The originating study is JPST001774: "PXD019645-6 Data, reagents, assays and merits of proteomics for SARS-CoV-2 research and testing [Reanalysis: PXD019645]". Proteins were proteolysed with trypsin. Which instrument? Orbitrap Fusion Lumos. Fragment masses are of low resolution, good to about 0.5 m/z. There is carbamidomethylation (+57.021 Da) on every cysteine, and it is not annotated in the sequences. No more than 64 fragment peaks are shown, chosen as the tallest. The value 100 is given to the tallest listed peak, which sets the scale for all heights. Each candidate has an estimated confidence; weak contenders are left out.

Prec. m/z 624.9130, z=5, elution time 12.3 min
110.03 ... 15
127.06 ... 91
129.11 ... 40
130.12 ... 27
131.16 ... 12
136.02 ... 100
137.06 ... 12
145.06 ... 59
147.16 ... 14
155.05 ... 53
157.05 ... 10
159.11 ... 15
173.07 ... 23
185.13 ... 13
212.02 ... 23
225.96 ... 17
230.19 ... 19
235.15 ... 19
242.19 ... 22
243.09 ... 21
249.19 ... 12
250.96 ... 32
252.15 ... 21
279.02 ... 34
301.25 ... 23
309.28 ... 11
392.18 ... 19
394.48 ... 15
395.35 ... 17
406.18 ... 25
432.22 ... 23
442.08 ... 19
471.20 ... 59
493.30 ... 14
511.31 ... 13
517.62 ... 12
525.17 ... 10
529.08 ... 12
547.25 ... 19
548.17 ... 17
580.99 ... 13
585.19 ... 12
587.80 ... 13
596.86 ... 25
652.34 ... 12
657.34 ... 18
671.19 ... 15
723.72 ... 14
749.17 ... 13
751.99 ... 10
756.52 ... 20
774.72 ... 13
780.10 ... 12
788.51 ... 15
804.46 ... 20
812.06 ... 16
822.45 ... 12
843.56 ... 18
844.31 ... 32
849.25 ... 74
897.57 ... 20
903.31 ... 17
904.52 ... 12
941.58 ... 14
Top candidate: ATGALYDYVNKYHQEYMGLDLKDATLK
P(correct): 99%
Mods: none
Theoretical neutral mass: 3119.5274 Da
Share of listed intensity explained: 34%
Bonds covered: 7 of 26
Residues the ladder does not order: A1-T2, L5-D20, L21-K22, A24-L26
Assigned peaks:
110.03	imm(H)
129.11	y1-H2O
136.02	imm(Y)
145.06	a2
147.16	y1
155.05	b2-H2O
173.07	b2
212.02	b3-H2O
230.19	b3
242.19	y2-H2O
301.25	b4
432.22	y4
547.25	y5
657.34	y6-H2O
749.17	y13++ or b13++
788.51	y7
903.31	y8 or y22+++